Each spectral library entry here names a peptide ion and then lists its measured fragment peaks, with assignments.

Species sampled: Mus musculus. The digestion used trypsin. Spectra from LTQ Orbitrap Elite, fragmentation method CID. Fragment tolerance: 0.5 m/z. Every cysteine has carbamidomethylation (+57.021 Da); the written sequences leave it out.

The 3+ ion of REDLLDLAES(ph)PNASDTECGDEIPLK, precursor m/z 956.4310
357.17:17.3 y3
598.42:5.9
752.97:5.9 b13²⁺
813.29:5.8
823.47:9.8 y15²⁺
841.45:6.7
855.42:10.8 b7 or b16-H3PO4²⁺
856.37:8.2
859.36:5.8
884.43:5.7
885.60:13.5
889.12:6.1
890.57:7.7
892.85:9.5
896.47:6.2
897.70:11.9
898.51:14.3
899.34:7.0
905.22:6.7
906.10:9.2
907.08:42.2 y16²⁺
908.19:18.3
912.25:10.3
913.38:7.9
917.31:20.3
918.28:55.4
922.64:19.8 y17-H3PO4²⁺
923.93:100.0 p-H3PO4³⁺
924.75:17.9
926.53:9.4 b8
927.35:17.6
928.22:6.9
929.48:13.6
930.43:9.5
931.64:20.1 y8
932.38:31.8
937.32:6.0
938.40:13.6
939.48:12.1
941.27:7.2
942.38:10.3
945.23:9.2
1007.13:11.7 y18²⁺
1049.06:7.2 b18²⁺
1055.53:8.5 b9
1061.87:5.7
1063.82:7.6
1074.80:6.6
1098.55:7.7
1099.64:7.3
1124.51:6.0 b10-H3PO4
1135.18:7.9 b20²⁺
1161.54:8.5 y10
1199.57:12.3 b21²⁺
1200.53:6.1
1207.23:19.2 b22-H3PO4²⁺
1208.13:16.4
1224.97:6.0
1247.23:10.7 b22-H2O²⁺
1256.13:30.9 b22²⁺
1256.99:16.9
1276.68:7.5 y11
1299.27:5.6
1361.27:8.5 b24²⁺
Conf.: 95%

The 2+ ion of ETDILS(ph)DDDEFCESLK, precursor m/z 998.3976
441.18:5.0 b4-H2O
554.24:7.6 b5-H2O
636.33:14.8 y5
720.50:6.8
776.70:7.2
777.41:7.7
783.32:12.6 y6
834.59:4.3
875.43:5.4
878.57:5.0
883.36:6.0 y14²⁺
900.43:7.2
912.37:8.8 y7
913.25:5.5 y7 13C
922.50:5.6
926.70:5.2
927.49:5.2
931.54:18.4
932.37:6.3
933.17:12.1
934.32:4.5
936.37:4.4
939.51:10.3
940.60:100.0
941.69:4.9
948.04:8.9
949.29:76.6 p-H3PO4²⁺
949.92:40.2
950.76:4.5
953.17:7.6
954.03:4.7
955.03:4.5
959.05:9.9
959.83:7.9
960.54:4.6
964.95:19.7
965.78:37.7
968.60:11.8
969.41:18.0 b8
971.29:7.3
973.69:18.0
974.49:14.2
978.44:7.9
979.72:10.0
980.56:14.3
985.46:9.1
986.20:6.4
1027.44:5.8 y8
1097.36:7.0
1142.26:7.6
1143.32:5.8
1145.55:5.5
1195.19:4.9
1257.37:6.9 y10
1262.52:4.3 b11-H3PO4
1282.62:4.4
1326.49:4.5 y11-H3PO4
1327.52:6.5
1424.45:18.9 y11
1425.41:7.3 y11 13C
1439.63:10.3 y12-H3PO4
1440.57:6.5 y12-H3PO4 13C
1537.49:6.6 y12
1538.53:4.4 y12 13C
Conf.: 99%